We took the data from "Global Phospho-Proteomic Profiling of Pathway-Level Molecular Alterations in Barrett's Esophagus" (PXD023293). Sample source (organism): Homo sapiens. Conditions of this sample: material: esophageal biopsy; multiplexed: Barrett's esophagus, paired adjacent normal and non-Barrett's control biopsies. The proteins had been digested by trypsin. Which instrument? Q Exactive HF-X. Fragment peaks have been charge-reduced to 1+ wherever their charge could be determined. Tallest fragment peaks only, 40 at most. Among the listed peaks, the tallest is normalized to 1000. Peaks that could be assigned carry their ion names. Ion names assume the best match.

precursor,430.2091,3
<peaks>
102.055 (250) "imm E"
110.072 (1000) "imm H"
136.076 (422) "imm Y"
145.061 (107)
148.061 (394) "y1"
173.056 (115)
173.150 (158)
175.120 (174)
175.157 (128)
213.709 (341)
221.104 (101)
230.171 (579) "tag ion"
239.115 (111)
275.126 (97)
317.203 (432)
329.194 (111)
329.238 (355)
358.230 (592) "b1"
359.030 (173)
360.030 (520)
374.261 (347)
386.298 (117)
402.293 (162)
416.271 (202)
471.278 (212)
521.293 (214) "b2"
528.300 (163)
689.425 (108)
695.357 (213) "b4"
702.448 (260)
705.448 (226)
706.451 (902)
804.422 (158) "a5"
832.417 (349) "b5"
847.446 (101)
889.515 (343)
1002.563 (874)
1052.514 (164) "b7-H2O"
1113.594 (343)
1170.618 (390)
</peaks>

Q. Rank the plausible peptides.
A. (tmt)-QYSSHHTAE
Match confidence: 99%